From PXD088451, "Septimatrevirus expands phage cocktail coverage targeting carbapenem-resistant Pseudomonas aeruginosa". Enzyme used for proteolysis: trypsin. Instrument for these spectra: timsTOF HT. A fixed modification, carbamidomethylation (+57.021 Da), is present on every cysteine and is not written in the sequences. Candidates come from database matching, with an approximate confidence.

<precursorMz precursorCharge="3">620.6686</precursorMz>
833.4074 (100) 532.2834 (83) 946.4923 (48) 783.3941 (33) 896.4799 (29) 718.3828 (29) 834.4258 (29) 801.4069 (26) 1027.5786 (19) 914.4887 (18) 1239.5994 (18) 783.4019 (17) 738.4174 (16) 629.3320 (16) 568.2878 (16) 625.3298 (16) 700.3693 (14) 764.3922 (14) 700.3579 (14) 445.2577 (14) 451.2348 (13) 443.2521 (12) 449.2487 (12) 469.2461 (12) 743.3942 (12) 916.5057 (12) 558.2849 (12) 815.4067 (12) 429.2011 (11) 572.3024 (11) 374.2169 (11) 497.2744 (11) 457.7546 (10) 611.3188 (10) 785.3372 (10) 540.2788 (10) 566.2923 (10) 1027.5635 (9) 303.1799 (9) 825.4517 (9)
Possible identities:
1. ASLGASAAATLLDVSSAAQR	98%
Modifications: none
Molecular formula: C77H134N24O29
Theoretical neutral mass: 1858.9749 Da
Backbone bonds with an ion: 11 of 19
Precursor neutral mass: 1858.984 Da
Order not fixed by the main ion series: A1-A7, V14-S15, Q19-R20
Peaks accounted for: 833.4074 is y8 | 532.2834 is y5 | 946.4923 is y9 | 896.4799 is b11-H2O | 718.3828 is y7 | 801.4069 is b10 | 1027.5786 is b12 | 914.4887 is b11 | 783.4019 is b10-H2O | 629.3320 is b8 | 700.3693 is y7-H2O | 700.3579 is b9 | 445.2577 is y4 | 443.2521 is int TLLD | 469.2461 is b6-H2O | 558.2849 is b7 | 815.4067 is y8-H2O | 572.3024 is y11-NH3++ | 374.2169 is y3 | 611.3188 is b8-H2O | 540.2788 is b7-H2O | 303.1799 is y2